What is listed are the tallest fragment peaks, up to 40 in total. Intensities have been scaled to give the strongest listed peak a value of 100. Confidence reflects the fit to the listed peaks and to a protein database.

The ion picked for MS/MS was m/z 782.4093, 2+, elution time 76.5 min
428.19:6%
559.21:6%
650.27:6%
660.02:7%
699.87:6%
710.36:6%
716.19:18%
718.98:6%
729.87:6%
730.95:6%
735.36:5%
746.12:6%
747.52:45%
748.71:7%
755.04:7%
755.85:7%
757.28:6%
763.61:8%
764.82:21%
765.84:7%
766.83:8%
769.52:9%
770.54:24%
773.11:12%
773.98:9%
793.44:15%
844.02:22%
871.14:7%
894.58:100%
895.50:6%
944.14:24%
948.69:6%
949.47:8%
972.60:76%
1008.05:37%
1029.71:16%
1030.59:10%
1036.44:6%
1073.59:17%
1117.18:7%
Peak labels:
949.47 y7
650.27 y5
1036.44 y8
710.36 b7-H2O
Assignment: IATELSLWQEAFR (confidence 90%)
Mods: none | Formula: C72H110N18O21 | Calculated monoisotopic mass: 1562.8093 Da | Mass error: -3.4 ppm | Intensity explained: 4% | Observed mass: 1562.804 Da | Residues the ladder does not order: I1-L5, L7-W8, Q9-R13

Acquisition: Enzyme: trypsin. Peptide fragmentation: CID. Low-resolution MS/MS; allow 0.5 m/z on fragment masses.